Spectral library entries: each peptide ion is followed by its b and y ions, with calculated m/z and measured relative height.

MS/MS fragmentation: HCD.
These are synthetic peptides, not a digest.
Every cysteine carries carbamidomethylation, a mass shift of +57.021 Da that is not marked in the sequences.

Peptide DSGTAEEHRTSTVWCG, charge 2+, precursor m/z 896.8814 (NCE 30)
pk 203.066 17 <b2> / pk 236.070 100 <y2> / pk 361.135 16 <b4> / pk 414.162 15 <b8 2+> / pk 422.149 66 <y3>
pk 432.173 9 <b5> / pk 586.252 13 <b11 2+> / pk 636.776 57 <b12 2+> / pk 686.310 64 <b13 2+> / pk 779.350 32 <b14 2+>
pk 795.852 11 <y14 2+> / pk 827.317 16 <b8> / pk 839.368 21 <y15 2+> / pk 859.365 43 <b15 2+> / pk 966.446 43 <y8>
pk 983.418 17 <b9> / pk 1103.505 47 <y9> / pk 1171.497 8 <b11> / pk 1232.548 42 <y10> / pk 1272.545 25 <b12>
pk 1361.590 38 <y11> / pk 1371.614 79 <b13> / pk 1432.627 23 <y12> / pk 1557.693 26 <b14>

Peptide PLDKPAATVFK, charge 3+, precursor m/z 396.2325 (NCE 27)
pk 147.113 76 <y1> / pk 197.128 2 <y3 2+> / pk 211.144 32 <b2> / pk 227.637 4 <b4 2+> / pk 247.652 5 <y4 2+>
pk 276.163 24 <b5 2+> / pk 283.171 2 <y5 2+> / pk 294.181 82 <y2> / pk 311.682 18 <b6 2+> / pk 326.171 34 <b3>
pk 347.200 15 <b7 2+> / pk 367.216 63 <y7 2+> / pk 393.250 22 <y3> / pk 397.724 25 <b8 2+> / pk 431.263 44 <y8 2+>
pk 447.258 13 <b9 2+> / pk 454.266 26 <b4> / pk 488.777 29 <y9 2+> / pk 494.297 29 <y4> / pk 520.792 1 <b10 2+>
pk 545.319 61 <y10 2+> / pk 551.319 2 <b5> / pk 565.334 35 <y5> / pk 622.356 3 <b6> / pk 636.372 26 <y6>
pk 693.393 5 <b7> / pk 733.424 100 <y7> / pk 794.441 17 <b8> / pk 861.519 4 <y8> / pk 893.509 10 <b9>
pk 976.546 3 <y9>

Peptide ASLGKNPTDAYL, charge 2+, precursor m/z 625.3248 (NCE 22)
pk 132.102 8 <y1> / pk 159.076 5 <b2> / pk 272.160 2 <b3> / pk 295.165 52 <y2> / pk 329.182 3 <b4>
pk 366.202 6 <y3> / pk 385.214 1 <b8 2+> / pk 442.727 16 <b9 2+> / pk 457.277 7 <b5> / pk 478.246 73 <b10 2+>
pk 481.229 3 <y4> / pk 489.748 1 <y9 2+> / pk 546.290 43 <y10 2+> / pk 559.777 73 <b11 2+> / pk 571.320 13 <b6>
pk 582.277 1 <y5> / pk 589.806 4 <y11 2+> / pk 668.373 1 <b7> / pk 679.330 11 <y6> / pk 769.420 7 <b8>
pk 793.373 4 <y7> / pk 884.447 13 <b9> / pk 921.468 3 <y8> / pk 955.484 100 <b10> / pk 978.489 20 <y9>
pk 1091.573 5 <y10> / pk 1118.548 14 <b11>

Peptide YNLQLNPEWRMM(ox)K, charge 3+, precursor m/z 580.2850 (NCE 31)
pk 147.113 23 <y1> / pk 278.114 100 <b2> / pk 384.188 4 <y5 2+> / pk 391.198 30 <b3> / pk 497.236 77 <y7 2+>
pk 554.257 37 <y8 2+> / pk 581.290 11 <y4> / pk 610.799 50 <y9 2+> / pk 674.829 40 <y10 2+> / pk 723.353 3 <b11 2+>
pk 731.371 72 <y11 2+> / pk 767.369 20 <y5> / pk 788.392 35 <y12 2+> / pk 896.412 3 <y6> / pk 993.464 61 <y7>
pk 1107.507 22 <y8> / pk 1220.591 11 <y9>

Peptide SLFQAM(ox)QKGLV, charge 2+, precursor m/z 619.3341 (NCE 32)
pk 118.086 29 <y1> / pk 201.123 100 <b2> / pk 231.170 11 <y2> / pk 348.192 19 <b3> / pk 416.287 40 <y4>
pk 445.742 4 <y8 2+> / pk 475.742 3 <b8 2+> / pk 476.250 7 <b4> / pk 504.253 9 <b9 2+> / pk 519.276 10 <y9 2+>
pk 544.345 19 <y5> / pk 547.287 11 <b5> / pk 691.381 36 <y6> / pk 694.323 5 <b6> / pk 762.418 83 <y7>
pk 822.381 6 <b7> / pk 890.476 26 <y8> / pk 1007.498 43 <b9> / pk 1037.545 28 <y9> / pk 1120.582 9 <b10>

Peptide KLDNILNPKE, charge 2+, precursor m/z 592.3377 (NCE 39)
pk 148.060 5 <y1> / pk 242.186 9 <b2> / pk 276.155 50 <y2> / pk 357.213 19 <b3> / pk 373.208 100 <y3>
pk 471.256 10 <b4> / pk 487.251 22 <y4> / pk 584.340 39 <b5> / pk 600.335 9 <y5> / pk 697.424 22 <b6>
pk 713.419 4 <y6> / pk 811.467 22 <b7> / pk 827.462 5 <y7> / pk 908.520 1 <b8> / pk 942.489 10 <y8>
pk 1055.573 6 <y9>

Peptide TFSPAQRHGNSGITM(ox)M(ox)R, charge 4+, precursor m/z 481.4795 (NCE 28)
pk 175.119 5 <y1> / pk 249.123 36 <b2> / pk 285.622 32 <y4 2+> / pk 322.154 12 <y2> / pk 336.155 9 <b3>
pk 342.164 2 <y5 2+> / pk 395.192 2 <b11 3+> / pk 414.191 8 <y7 2+> / pk 414.199 8 <b12 3+> / pk 463.236 2 <b8 2+>
pk 469.190 29 <y3> / pk 491.746 2 <b9 2+> / pk 497.570 3 <y13 3+> / pk 529.921 47 <y14 3+> / pk 548.768 6 <b10 2+>
pk 558.931 91 <y15 3+> / pk 570.237 96 <y4> / pk 592.284 9 <b11 2+> / pk 607.954 12 <y16 3+> / pk 620.794 100 <b12 2+>
pk 646.303 5 <y11 2+> / pk 677.337 25 <b13 2+> / pk 683.321 9 <y5> / pk 710.333 7 <y12 2+> / pk 727.860 2 <b14 2+>
pk 740.343 6 <y6> / pk 745.851 10 <y13 2+> / pk 788.405 2 <b7> / pk 794.378 12 <y14 2+> / pk 827.375 3 <y7>

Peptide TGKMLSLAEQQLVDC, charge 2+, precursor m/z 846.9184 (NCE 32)
pk 179.048 100 <y1> / pk 294.075 84 <y2> / pk 393.144 14 <y3> / pk 401.728 4 <b8 2+> / pk 466.250 7 <b9 2+>
pk 506.228 5 <y4> / pk 530.279 16 <b10 2+> / pk 594.308 29 <b11 2+> / pk 618.328 13 <b6> / pk 650.850 9 <b12 2+>
pk 731.412 36 <b7> / pk 802.449 21 <b8> / pk 931.492 17 <b9> / pk 1059.550 14 <b10> / pk 1187.609 17 <b11>
pk 1300.693 6 <b12>